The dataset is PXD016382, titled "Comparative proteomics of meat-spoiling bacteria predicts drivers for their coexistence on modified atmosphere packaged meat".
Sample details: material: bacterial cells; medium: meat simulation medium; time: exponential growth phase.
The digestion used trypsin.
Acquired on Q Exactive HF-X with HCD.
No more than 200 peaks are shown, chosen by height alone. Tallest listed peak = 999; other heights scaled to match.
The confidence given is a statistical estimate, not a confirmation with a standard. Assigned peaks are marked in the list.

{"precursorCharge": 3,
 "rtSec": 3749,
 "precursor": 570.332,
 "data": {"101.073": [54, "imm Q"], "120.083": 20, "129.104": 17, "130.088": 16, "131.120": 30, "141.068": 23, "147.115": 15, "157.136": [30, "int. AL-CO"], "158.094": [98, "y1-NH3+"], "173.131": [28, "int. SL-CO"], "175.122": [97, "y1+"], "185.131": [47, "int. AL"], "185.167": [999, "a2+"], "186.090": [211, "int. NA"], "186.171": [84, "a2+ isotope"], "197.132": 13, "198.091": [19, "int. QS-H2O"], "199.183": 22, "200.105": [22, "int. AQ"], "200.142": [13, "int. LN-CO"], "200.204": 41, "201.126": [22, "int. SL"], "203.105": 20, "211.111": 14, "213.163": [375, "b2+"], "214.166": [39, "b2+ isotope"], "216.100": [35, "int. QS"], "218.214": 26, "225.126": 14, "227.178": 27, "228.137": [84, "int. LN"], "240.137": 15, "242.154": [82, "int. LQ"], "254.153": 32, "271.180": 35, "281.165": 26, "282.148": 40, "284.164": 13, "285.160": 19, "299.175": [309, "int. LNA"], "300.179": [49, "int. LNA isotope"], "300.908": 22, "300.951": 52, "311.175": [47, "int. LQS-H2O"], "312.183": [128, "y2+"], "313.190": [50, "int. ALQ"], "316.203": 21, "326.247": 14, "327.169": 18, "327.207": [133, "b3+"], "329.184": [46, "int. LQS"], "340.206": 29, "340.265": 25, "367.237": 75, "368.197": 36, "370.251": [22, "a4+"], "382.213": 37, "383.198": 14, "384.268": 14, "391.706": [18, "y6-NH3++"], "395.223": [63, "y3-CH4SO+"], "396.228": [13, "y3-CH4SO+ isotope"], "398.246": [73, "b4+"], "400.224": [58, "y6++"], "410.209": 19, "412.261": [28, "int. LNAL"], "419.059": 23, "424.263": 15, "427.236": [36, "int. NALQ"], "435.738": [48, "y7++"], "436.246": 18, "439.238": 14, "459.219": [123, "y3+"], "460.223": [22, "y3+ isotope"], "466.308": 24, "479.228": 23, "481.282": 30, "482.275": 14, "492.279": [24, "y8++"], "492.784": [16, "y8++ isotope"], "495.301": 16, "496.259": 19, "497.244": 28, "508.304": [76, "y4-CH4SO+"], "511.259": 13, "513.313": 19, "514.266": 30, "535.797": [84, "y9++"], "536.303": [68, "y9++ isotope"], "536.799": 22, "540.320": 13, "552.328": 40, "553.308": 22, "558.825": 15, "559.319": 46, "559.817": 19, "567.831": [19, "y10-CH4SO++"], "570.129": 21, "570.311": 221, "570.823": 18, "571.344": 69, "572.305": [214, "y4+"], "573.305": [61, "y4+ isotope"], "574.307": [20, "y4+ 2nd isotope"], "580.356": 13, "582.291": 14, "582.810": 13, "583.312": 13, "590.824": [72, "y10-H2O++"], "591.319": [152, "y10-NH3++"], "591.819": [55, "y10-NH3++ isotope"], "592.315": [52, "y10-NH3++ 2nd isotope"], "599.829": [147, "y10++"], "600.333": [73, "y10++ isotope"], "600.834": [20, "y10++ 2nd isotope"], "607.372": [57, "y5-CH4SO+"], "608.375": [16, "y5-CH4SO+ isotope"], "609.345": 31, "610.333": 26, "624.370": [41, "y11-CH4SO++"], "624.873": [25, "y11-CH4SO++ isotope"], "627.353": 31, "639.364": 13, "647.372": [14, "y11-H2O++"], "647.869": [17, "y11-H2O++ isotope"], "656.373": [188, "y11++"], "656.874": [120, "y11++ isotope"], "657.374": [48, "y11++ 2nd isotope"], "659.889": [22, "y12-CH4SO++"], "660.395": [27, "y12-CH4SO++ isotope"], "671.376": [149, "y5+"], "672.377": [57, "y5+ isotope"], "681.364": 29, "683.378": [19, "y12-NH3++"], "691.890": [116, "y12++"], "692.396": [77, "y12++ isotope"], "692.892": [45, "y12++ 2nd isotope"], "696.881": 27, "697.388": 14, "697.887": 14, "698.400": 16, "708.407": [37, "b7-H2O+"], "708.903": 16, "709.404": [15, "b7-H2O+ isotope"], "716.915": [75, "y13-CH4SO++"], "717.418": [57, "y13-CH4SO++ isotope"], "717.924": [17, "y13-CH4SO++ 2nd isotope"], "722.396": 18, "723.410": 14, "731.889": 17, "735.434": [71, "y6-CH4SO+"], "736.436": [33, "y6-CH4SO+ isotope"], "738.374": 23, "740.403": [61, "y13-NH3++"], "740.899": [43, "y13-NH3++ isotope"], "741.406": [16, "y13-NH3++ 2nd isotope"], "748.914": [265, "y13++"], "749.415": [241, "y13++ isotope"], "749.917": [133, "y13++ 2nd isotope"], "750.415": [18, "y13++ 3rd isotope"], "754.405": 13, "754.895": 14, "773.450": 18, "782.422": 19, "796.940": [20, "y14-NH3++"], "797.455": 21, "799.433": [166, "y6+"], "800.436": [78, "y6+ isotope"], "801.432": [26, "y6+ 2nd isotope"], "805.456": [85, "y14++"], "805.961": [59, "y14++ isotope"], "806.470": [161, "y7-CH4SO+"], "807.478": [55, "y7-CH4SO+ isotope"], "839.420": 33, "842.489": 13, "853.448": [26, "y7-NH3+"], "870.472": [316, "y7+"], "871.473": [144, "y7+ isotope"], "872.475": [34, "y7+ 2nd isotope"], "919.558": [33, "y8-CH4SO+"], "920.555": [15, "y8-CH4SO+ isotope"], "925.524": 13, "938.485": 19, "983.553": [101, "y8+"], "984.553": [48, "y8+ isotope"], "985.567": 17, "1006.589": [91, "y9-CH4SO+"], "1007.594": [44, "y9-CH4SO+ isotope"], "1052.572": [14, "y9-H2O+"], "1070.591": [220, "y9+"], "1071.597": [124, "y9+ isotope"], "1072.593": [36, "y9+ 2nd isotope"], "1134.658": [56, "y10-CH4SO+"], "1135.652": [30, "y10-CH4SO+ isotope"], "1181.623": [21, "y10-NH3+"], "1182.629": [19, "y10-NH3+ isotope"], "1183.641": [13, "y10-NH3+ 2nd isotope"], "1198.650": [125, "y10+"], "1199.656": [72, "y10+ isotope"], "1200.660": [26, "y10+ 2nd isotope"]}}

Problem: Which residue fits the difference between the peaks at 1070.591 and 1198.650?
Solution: The spacing of 128.059 matches glutamine (Q), whose residue mass is 128.059.

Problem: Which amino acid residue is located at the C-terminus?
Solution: R (arginine).

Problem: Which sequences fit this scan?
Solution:
#1 VLNALQSLAQVLM(+15.99)HR: confident, 99%

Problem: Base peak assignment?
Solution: The peak at m/z 185.167 is the ion a2+, which here means the first 2 residues (VL), charge 1+, minus CO.